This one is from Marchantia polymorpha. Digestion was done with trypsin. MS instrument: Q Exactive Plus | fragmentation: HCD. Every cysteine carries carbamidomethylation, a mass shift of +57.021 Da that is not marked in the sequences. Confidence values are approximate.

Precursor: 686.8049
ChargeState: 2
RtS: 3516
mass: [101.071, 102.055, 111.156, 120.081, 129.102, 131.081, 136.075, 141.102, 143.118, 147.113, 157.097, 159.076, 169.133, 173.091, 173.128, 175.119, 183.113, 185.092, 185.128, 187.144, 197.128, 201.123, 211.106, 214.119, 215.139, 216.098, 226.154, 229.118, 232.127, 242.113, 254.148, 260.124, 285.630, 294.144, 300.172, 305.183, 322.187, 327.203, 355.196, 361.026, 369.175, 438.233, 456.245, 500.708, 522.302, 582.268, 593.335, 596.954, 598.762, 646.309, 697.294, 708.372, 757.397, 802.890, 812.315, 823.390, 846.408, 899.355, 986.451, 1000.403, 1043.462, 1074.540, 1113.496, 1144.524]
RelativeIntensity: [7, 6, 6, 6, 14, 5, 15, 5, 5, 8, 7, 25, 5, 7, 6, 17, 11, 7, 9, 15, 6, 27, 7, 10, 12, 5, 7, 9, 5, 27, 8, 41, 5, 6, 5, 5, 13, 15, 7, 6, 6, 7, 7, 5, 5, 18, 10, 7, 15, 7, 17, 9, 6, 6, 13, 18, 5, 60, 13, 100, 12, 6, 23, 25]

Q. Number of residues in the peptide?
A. Peptide length = 12 residues.

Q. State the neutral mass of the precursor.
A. Mass (neutral) 1371.595 Da, computed as (m/z − 1.00728) × 2.

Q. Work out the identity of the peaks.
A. 175.119 y1 +R, 322.187 y2 +F, 582.268 y4 +ME, 697.294 y5 +D, 812.315 y6 +D, 899.355 y7 +S, 1000.403 y8 +T, 500.708 y8^2+, 1113.496 y9 +L, 159.076 b2 +TG, 260.124 b3 +T, 598.762 y10-18^2+, 242.113 b3-18, 355.196 b4-18, 456.245 b5-18, 131.081 a2, 232.127 a3, 187.144 int TL-28, 197.128 int TL-18, 215.139 int TL, 102.055 E immonium, 120.081 F immonium

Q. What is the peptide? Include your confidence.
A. TGTLTSDDMEFR
Confidence in the match: high, 99%

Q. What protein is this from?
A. Cation-transporting ATPase (AXG93_1200s1680, A0A176WM28), residues 513 to 524.

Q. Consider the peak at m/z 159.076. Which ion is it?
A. That's b2 at m/z 159.076, in other words the first 2 residues (TG), charge 1+.

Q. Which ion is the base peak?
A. Peak at m/z 1000.403, assigned y8: the last 8 residues (TSDDMEFR), charge 1+.

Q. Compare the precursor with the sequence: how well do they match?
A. Calculated m/z: 686.8061; error: -1.7 ppm.